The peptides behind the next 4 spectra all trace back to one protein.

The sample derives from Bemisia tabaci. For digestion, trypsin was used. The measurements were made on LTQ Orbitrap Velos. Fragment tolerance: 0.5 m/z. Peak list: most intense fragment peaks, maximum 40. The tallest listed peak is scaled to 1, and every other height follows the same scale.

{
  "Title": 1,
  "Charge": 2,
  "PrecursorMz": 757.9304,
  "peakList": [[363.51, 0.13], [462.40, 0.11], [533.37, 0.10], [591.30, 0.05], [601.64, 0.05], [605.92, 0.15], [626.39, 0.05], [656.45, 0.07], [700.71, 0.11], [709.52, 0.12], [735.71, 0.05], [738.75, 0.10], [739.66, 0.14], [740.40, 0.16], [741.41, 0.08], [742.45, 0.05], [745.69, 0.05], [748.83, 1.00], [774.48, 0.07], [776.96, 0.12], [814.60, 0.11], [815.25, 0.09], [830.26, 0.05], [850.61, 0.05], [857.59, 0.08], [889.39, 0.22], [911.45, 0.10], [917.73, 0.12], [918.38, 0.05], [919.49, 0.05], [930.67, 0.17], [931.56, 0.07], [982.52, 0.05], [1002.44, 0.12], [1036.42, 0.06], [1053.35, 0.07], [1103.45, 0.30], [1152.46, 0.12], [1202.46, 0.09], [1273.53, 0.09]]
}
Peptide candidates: {"QLAVTLDQLAVSTR": "99%"}
Labelled peaks: 462.40 (y4), 533.37 (y5), 601.64 (y11(2+)), 626.39 (b6), 748.83 (p-H2O(2+)), 774.48 (y7), 889.39 (y8), 982.52 (b9), 1002.44 (y9), 1036.42 (b10-NH3), 1053.35 (b10), 1103.45 (y10), 1152.46 (b11), 1202.46 (y11), 1273.53 (y12)

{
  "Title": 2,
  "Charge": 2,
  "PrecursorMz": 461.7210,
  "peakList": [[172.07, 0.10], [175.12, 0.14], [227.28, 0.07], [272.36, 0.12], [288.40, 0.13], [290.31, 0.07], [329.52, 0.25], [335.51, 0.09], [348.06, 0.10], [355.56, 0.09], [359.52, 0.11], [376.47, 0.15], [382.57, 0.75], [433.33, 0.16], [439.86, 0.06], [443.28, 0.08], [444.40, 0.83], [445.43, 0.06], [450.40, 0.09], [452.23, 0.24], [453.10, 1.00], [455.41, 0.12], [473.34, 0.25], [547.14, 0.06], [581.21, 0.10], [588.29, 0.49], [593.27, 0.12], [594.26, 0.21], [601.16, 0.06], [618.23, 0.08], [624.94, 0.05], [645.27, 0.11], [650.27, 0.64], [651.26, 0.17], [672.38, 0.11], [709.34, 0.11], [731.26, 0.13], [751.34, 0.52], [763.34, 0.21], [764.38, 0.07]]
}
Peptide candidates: {"GNYDNALR": "99%"}
Labelled peaks: 172.07 (b2), 175.12 (y1), 376.47 (y6(2+)), 433.33 (y7(2+)), 453.10 (p-H2O(2+)), 473.34 (y4), 547.14 (b5-NH3), 588.29 (y5), 618.23 (b6-NH3), 731.26 (b7-NH3), 751.34 (y6)

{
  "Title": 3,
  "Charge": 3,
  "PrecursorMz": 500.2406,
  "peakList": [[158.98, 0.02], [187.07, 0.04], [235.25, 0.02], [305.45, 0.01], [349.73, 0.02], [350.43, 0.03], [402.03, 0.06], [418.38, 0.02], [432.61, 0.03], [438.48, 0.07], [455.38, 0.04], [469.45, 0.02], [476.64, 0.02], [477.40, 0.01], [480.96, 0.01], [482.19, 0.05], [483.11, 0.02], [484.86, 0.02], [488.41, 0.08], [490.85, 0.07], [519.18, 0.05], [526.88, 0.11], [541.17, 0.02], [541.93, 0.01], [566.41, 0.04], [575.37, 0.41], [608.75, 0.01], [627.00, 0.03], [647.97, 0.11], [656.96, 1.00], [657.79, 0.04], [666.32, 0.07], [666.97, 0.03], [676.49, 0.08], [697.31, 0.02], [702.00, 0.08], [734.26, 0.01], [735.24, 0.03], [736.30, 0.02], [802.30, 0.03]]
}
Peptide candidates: {"GEYPHLPWTNER": "99%"}
Labelled peaks: 187.07 (b2), 402.03 (y6(2+)), 418.38 (y3), 490.85 (b8(2+)), 519.18 (y4), 526.88 (y8(2+)), 575.37 (y9(2+)), 647.97 (y10-H2O(2+)), 656.96 (y10(2+)), 697.31 (b6), 802.30 (y6)

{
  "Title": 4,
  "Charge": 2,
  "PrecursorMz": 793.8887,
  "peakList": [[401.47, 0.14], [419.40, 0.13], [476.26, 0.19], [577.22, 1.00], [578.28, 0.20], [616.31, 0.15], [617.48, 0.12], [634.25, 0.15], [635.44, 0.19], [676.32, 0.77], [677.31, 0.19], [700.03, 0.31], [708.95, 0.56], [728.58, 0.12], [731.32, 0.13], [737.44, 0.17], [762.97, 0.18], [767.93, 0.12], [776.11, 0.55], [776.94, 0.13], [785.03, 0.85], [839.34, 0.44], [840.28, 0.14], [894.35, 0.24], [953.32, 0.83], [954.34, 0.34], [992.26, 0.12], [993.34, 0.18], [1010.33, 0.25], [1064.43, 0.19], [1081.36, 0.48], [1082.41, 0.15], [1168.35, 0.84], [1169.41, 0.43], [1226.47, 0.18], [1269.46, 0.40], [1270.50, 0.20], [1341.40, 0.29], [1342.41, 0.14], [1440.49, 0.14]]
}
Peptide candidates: {"LGFTSQNYVTDDVK": "99%"}
Labelled peaks: 476.26 (y4), 577.22 (y5), 578.28 (y5 13C), 616.31 (b6-H2O), 634.25 (b6), 635.44 (y11(2+)), 676.32 (y6), 677.31 (y6 13C), 708.95 (y12(2+)), 737.44 (y13(2+)), 785.03 (p-H2O(2+)), 839.34 (y7), 840.28 (y7 13C), 894.35 (b8-NH3), 953.32 (y8), 954.34 (y8 13C), 993.34 (b9-NH3), 1010.33 (b9), 1064.43 (y9-NH3), 1081.36 (y9), 1082.41 (y9 13C), 1168.35 (y10), 1169.41 (y10 13C), 1226.47 (b11), 1269.46 (y11), 1270.50 (y11 13C), 1341.40 (b12), 1342.41 (b12 13C), 1440.49 (b13)

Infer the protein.
Myosin tail domain-containing protein (BEMITA_LOCUS10627, A0A9P0ADE7).

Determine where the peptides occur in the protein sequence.
GEYPHLPWTNER (48-59), LGFTSQNYVTDDVK (226-239), QLAVTLDQLAVSTR (343-356), GNYDNALR (370-377).

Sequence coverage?
Coverage 8% (48/632 residues).